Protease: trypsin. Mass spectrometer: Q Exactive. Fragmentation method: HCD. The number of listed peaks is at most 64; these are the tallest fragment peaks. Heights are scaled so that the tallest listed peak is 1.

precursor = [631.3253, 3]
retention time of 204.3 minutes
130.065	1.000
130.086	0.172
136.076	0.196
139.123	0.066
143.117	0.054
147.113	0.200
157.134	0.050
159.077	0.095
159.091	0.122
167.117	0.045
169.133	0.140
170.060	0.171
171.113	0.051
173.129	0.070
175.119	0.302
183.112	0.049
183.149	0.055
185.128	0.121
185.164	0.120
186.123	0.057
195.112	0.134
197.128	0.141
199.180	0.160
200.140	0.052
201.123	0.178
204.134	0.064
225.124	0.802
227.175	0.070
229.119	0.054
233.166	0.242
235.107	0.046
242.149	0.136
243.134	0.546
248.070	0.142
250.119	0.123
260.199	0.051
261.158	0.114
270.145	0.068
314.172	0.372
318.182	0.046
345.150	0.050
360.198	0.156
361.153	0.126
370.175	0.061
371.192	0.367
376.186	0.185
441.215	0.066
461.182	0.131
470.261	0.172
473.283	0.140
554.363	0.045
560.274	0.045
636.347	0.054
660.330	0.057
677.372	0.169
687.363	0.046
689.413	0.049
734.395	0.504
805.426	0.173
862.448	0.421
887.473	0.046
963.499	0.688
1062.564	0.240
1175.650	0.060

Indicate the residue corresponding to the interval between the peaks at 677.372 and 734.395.
Observed difference: 57.023. Matching residue: glycine (G). Residue mass: 57.021.

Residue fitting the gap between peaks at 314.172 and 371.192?
A difference of 57.020 is observed; it matches glycine (G), residue mass 57.021.

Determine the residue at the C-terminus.
Arginine [R].

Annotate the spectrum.
* 175.119 = y1 +R
* 360.198 = y3 +GQ
* 473.283 = y4 +L
* 677.372 = y6 +GF
* 734.395 = y7 +G
* 805.426 = y8 +A
* 862.448 = y9 +G
* 963.499 = y10 +T
* 1062.564 = y11 +V
* 1175.650 = y12 +L
* 243.134 = b2 +(ac)-SL
* 314.172 = b3 +A
* 371.192 = b4 +G
* 470.261 = b5 +V
* 225.124 = b2-H2O
* 143.117 = internal LG-CO
* 157.134 = internal LA-CO
* 159.077 = internal TG
* 171.113 = internal LG
* 173.129 = internal VT-CO
* 183.112 = internal VT-H2O
* 185.128 = internal LA
* 201.123 = internal VT
* 233.166 = internal FL-CO
* 242.149 = internal LAG
* 248.070 = internal SC(cam)
* 261.158 = internal FL
* 318.182 = internal GFL
* 361.153 = internal SC(cam)L

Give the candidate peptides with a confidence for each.
(ac)-SLAGVSC(cam)LVTGAGGFLGQR 0.99